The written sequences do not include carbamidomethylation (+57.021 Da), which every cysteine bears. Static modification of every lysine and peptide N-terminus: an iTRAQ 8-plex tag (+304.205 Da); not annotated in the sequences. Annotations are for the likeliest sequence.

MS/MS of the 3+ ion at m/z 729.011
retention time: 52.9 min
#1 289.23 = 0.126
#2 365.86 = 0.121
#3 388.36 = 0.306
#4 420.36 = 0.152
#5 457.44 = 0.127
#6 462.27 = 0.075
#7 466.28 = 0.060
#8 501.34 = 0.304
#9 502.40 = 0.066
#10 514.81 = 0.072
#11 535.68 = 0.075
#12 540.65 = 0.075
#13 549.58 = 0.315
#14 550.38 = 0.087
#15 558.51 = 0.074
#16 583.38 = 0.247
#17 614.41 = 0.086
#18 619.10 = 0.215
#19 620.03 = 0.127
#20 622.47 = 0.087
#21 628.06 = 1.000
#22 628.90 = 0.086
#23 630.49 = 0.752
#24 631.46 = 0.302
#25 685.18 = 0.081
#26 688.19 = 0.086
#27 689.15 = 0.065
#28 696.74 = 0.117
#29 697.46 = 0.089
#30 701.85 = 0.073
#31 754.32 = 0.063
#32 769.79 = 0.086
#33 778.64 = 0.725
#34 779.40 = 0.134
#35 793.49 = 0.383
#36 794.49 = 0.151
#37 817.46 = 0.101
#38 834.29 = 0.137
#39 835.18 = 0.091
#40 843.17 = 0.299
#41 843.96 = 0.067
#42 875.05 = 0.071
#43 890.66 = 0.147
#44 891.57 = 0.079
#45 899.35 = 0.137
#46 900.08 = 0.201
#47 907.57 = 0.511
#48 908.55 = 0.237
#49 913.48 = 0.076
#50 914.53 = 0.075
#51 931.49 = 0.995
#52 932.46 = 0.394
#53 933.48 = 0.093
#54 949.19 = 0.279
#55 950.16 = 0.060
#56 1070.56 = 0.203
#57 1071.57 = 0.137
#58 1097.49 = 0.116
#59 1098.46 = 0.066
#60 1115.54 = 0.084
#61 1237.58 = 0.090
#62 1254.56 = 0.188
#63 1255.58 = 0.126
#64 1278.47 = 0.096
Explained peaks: {"289.23": "y2+", "365.86": "b3++", "388.36": "y3+", "420.36": "b1+", "466.28": "b5++", "501.34": "y4+", "502.40": "y4+ isotope", "514.81": "b6++", "549.58": "b7-H2O++", "558.51": "b7++", "583.38": "b2+", "619.10": "y10-H2O++", "628.06": "y10++", "630.49": "y5+", "631.46": "y5+ isotope", "685.18": "y11++", "696.74": "b9++", "778.64": "b10++", "793.49": "y6+", "794.49": "y6+ isotope", "817.46": "b4+", "843.17": "b11++", "890.66": "b12-H2O++", "899.35": "b12++", "907.57": "y7+", "908.55": "y7+ isotope", "913.48": "b5-H2O+", "931.49": "b5+", "932.46": "b5+ isotope", "949.19": "b13++", "1070.56": "y8+", "1071.57": "y8+ isotope", "1115.54": "b7+", "1254.56": "y10+", "1255.58": "y10+ isotope"}
Ranked matches:
1. N[Deamidated]YM[Oxidation]SNPSYNYEIVNR [95%]
PTMs: deamidation on N1 and oxidation on M3
Molecular formula: C88[13C]7H141N24[15N]O32S
Calculated mass: 2184.0100 Da
Bond coverage: 13 of 14
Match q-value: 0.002
Observed mass: 2184.011 Da

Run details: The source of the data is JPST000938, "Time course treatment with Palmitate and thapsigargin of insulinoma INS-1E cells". organism=Rattus rattus. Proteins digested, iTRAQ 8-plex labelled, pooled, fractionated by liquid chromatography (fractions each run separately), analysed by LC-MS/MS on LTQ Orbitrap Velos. Sample conditions: material: INS-1E insulinoma cells; strain: INS-1E. Enzymatic digestion was performed using trypsin. Spectra were recorded on LTQ Orbitrap Velos using CID fragmentation. MS2 resolution: low (0.5 m/z tolerance).